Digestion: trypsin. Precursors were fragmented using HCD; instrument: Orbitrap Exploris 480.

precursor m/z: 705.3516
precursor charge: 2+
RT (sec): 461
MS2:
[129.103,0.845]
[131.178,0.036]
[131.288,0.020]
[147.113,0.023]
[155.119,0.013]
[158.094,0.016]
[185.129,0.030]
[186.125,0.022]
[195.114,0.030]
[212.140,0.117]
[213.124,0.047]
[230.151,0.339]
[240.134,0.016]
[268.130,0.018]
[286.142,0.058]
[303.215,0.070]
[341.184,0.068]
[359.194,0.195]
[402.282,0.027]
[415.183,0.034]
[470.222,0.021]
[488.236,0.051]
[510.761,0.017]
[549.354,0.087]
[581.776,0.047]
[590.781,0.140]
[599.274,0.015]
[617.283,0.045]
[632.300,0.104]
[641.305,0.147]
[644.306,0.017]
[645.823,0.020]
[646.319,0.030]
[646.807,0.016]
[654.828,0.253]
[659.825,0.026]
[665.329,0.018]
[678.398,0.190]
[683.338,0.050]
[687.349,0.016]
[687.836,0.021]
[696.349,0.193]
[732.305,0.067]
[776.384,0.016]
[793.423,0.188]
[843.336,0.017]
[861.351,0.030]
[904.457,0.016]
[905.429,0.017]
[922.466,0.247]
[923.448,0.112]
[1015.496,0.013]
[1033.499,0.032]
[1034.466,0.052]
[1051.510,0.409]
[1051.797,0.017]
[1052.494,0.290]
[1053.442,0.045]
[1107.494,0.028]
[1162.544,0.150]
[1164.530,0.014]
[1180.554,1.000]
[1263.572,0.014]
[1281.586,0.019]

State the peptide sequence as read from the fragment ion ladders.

The precursor m/z of 705.3516 at charge 2+ translates to a neutral mass of 1408.689 Da.

y series (read from the C-terminus; start 19.018, water plus a proton):
y1 147.113: +128.095 = K
y2 303.215: +156.102 = R
y3 402.282: +99.067 = V
y4 549.354: +147.072 = F
y5 678.398: +129.044 = E
y6 793.423: +115.025 = D
y7 922.466: +129.043 = E
y8 1051.510: +129.044 = E
y9 1180.554: +129.044 = E
Taking the last y ion from MH+ leaves 229.14 = a gap consistent with K + T

b ions read from the N-terminal end; the starting point is a proton (1.007):
b2 230.151: +229.144 = a gap consistent with K + T
b3 359.194: +129.043 = E
b4 488.236: +129.042 = E
b5 617.283: +129.047 = E
b6 732.305: +115.022 = D
b7 861.351: +129.046 = E
b9 1107.494: +246.143 = a gap consistent with F + V
What is left from the last b ion to MH+ less water: 284.19 = a gap consistent with K + R

Together the steps give [229.144]EEEDEFVRK, with each open stretch written as its mass.

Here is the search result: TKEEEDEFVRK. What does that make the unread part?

TK accounts for the 229.144 gap (calc. 229.143).
Total: 1408.683 Da calculated, 1408.689 Da from the precursor.

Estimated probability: 0.99
Peak annotations: 147.113 [y1], 303.215 [y2], 402.282 [y3], 549.354 [y4], 678.398 [y5], 793.423 [y6], 922.466 [y7], 1051.510 [y8], 1180.554 [y9], 590.781 [y9 2+], 654.828 [y10 2+], 230.151 [b2], 359.194 [b3], 488.236 [b4], 617.283 [b5], 732.305 [b6], 861.351 [b7], 1107.494 [b9], 632.300 [b10 2+], 129.103 [y1-H2O], 904.457 [y7-H2O], 1033.499 [y8-H2O], 1162.544 [y9-H2O], 581.776 [y9-H2O 2+], 645.823 [y10-H2O 2+], 646.319 [y10-NH3 2+], 212.140 [b2-H2O], 213.124 [b2-NH3], 341.184 [b3-H2O], 470.222 [b4-H2O], 599.274 [b5-H2O], 843.336 [b7-H2O], 696.349 [precursor-H2O 2+]